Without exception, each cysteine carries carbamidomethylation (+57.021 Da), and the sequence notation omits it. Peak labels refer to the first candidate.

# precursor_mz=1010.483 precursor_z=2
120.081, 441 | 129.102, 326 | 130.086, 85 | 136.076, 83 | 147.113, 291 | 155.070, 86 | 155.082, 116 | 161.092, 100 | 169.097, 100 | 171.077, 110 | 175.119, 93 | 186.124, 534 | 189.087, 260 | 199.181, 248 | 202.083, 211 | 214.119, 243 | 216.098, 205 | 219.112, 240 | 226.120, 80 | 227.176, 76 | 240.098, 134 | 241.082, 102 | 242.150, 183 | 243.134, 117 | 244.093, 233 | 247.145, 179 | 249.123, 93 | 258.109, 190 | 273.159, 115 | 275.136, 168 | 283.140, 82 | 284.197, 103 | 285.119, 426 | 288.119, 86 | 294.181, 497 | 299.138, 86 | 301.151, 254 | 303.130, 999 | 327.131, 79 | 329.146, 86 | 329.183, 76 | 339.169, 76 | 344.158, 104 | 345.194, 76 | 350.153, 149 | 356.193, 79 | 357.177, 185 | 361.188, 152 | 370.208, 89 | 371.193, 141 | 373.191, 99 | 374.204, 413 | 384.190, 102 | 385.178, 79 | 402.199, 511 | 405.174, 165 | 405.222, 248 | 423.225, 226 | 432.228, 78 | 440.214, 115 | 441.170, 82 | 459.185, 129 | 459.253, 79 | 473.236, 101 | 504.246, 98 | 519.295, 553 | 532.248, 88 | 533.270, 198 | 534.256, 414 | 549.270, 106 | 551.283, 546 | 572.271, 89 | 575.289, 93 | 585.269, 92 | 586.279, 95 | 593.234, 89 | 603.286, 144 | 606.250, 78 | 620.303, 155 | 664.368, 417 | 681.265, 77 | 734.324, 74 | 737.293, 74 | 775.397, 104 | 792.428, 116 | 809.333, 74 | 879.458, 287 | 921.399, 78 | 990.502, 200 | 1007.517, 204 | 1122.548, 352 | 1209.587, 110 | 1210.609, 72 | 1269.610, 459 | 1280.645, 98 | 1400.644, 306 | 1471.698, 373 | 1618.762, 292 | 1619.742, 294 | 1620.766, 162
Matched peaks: 147.113 (y1), 294.181 (y2), 423.225 (y3), 551.283 (y4), 664.368 (y5), 792.428 (y6), 879.458 (y7), 1007.517 (y8), 1122.548 (y9), 1269.610 (y10), 1400.644 (y11), 1471.698 (y12), 1618.762 (y13), 189.087 (b2), 303.130 (b3), 402.199 (b4), 549.270 (b5), 620.303 (b6), 129.102 (y1-H2O), 130.086 (y1-NH3), 533.270 (y4-H2O), 534.256 (y4-NH3), 775.397 (y6-NH3), 171.077 (b2-H2O), 285.119 (b3-H2O), 384.190 (b4-H2O), 734.324 (b7-NH3), 161.092 (a2), 275.136 (a3), 374.204 (a4), 186.124 (internal NV-CO), 202.083 (internal SN), 214.119 (internal NV), 216.098 (internal QS), 219.112 (internal FA), 240.098 (internal QE-H2O), 242.150 (internal QI), 244.093 (internal DQ), 247.145 (internal VF), 258.109 (internal QE), 283.140 (internal SNV-H2O), 301.151 (internal SNV), 329.183 (internal SQI), 344.158 (internal QSQ), 350.153 (internal FAM), 361.188 (internal NVF), 370.208 (internal QIQ), 371.193 (internal IQE), 432.228 (internal NVFA), 459.185 (internal DQSQ), 120.081 (Imm-F)
Peptide candidates:
1) TSNVFAMFDQSQIQEFK | 0.99
Modified residues: none | Chemical formula: C90H134N22O29S | Monoisotopic mass: 2018.9408 Da | Intensity explained: 69% | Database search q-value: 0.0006 | Termini: one end was not made by the enzyme

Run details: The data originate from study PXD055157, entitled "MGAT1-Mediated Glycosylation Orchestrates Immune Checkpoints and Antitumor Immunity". This sample is of Homo sapiens origin. Sample conditions: strain: MDA-MB-468; material: cell lysate; extract: anti-Flag immunopurification, on-bead digest. Proteins were subjected to digestion with trypsin. Tandem mass spectra were obtained on Q Exactive Plus by means of HCD fragmentation.